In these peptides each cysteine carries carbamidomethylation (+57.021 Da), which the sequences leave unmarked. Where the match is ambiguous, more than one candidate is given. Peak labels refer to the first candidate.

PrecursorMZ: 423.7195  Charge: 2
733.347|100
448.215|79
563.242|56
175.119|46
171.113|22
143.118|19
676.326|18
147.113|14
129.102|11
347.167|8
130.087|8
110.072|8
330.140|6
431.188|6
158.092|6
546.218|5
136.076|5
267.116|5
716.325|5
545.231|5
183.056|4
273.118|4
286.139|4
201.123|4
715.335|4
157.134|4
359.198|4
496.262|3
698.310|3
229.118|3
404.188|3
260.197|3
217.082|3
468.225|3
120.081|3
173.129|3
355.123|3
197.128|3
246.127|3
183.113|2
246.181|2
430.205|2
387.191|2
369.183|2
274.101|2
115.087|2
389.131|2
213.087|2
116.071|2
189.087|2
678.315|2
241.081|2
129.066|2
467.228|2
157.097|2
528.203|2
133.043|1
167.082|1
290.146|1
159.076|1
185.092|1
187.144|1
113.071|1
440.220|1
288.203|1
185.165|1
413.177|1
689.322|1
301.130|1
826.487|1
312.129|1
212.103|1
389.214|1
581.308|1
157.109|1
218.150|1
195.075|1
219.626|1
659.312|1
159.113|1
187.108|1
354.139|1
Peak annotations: y7 = 733.347 | y4 = 448.215 | y5 = 563.242 | y1 = 175.119 | b2 = 171.113 | a2 = 143.118 | y6 = 676.326 | y3 = 347.167 | y3-NH3 = 330.140 | y4-NH3 = 431.188 | y1-NH3 = 158.092 | y5-NH3 = 546.218 | y7-NH3 = 716.325 | y5-H2O = 545.231 | y2-NH3 = 273.118 | internal-GID = 286.139 | internal-ID-CO = 201.123 | y7-H2O = 715.335 | internal-ID = 229.118 | internal-DT = 217.082 | y4-H2O = 430.205 | internal-GIDT = 387.191 | internal-DTG = 274.101 | internal-DTGD = 389.131 | internal-DT-CO = 189.087 | y2 = 290.146 | internal-TG = 159.076 | y1-H2O = 157.109
Best hit: IGIDTGDR, 99%
Formula: C34H59N11O14; Theoretical neutral mass: 845.4243 Da; Error: +0.2 ppm; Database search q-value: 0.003; Measured neutral mass: 845.424 Da; Order not fixed by the main ion series: none

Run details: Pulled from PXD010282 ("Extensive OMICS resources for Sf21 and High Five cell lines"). The study covers Spodoptera frugiperda and Trichoplusia ni. Experimental condition: strain: Sf21; material: cells; extract: tryptic peptides, high pH reversed-phase prefractionated; method: MaxQuant Andromeda peak list, HCD FTMS. Enzyme used for proteolysis: trypsin. Note that fragments of known charge are reported as if singly charged.